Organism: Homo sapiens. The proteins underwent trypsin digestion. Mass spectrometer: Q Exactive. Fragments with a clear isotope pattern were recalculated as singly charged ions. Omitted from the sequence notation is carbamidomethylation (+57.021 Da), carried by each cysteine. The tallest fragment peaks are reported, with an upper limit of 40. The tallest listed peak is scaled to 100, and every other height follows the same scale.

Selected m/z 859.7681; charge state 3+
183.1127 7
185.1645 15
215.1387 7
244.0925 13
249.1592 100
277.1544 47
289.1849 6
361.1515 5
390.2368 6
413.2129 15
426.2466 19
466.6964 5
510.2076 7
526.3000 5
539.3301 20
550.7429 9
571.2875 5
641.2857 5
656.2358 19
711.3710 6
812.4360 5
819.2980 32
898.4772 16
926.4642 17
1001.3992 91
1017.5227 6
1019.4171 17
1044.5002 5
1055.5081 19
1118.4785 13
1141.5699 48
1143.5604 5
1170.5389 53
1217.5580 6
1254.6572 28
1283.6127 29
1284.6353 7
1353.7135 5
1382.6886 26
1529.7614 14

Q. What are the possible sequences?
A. YILTGDGAGSLFVIDENTGDIHAAK
Confidence in the match: 0.99

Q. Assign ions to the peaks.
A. 215.1387: internal-LT | 244.0925: internal-EN | 249.1592: a2 | 277.1544: b2 | 289.1849: y3 | 390.2368: b3 | 426.2466: y4 | 539.3301: y5 | 711.3710: y7 | 812.4360: y8 | 926.4642: y9 | 1055.5081: y10 | 1170.5389: y11 | 1283.6127: y12 | 1382.6886: y13 | 1529.7614: y14